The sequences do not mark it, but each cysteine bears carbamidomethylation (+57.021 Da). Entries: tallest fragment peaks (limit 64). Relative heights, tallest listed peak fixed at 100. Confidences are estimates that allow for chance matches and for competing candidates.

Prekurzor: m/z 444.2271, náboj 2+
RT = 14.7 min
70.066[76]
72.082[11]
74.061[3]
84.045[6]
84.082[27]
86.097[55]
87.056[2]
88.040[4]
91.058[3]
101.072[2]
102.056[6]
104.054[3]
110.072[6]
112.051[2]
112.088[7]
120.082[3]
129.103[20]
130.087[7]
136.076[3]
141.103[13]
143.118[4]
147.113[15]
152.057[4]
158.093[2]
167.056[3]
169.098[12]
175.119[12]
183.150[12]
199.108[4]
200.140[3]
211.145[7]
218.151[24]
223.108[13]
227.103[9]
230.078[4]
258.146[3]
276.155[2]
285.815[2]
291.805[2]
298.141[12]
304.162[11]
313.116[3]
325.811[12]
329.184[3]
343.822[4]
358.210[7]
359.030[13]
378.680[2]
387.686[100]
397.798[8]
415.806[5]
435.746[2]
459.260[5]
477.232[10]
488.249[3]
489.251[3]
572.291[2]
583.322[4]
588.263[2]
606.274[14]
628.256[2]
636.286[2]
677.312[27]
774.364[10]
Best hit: LPAESNEK
How sure: 99%
Modifications: none | Error: +0.0 ppm | Protein match: Oxysterol-binding protein 1 (OSBP, P22059) | Residues: 247-254 | Species: Homo sapiens | Neutral mass: 886.440 Da | Residues the ladder does not order: S5-N6
Assigned peaks: 70.066 is P immonium; 84.045 is E-H2O immonium; 84.082 is K-NH3 immonium; 86.097 is L/I immonium; 87.056 is N immonium; 102.056 is E immonium; 129.103 is y1-H2O; 130.087 is y1-NH3; 141.103 is int. PA-CO; 147.113 is y1; 169.098 is int. PA; 183.150 is a2; 211.145 is b2; 258.146 is y2-H2O; 276.155 is y2; 298.141 is int. PAE; 378.680 is y7-H2O²⁺; 387.686 is y7²⁺; 477.232 is y4; 588.263 is y5-H2O; 606.274 is y5; 628.256 is int. PAESNE; 677.312 is y6; 774.364 is y7

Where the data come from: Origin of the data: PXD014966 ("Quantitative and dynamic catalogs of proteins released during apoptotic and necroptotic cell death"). The biological material was derived from Homo sapiens. Sample details: time: 7 h; method: label-free. Proteins were subjected to digestion with trypsin. The fragmentation method was HCD.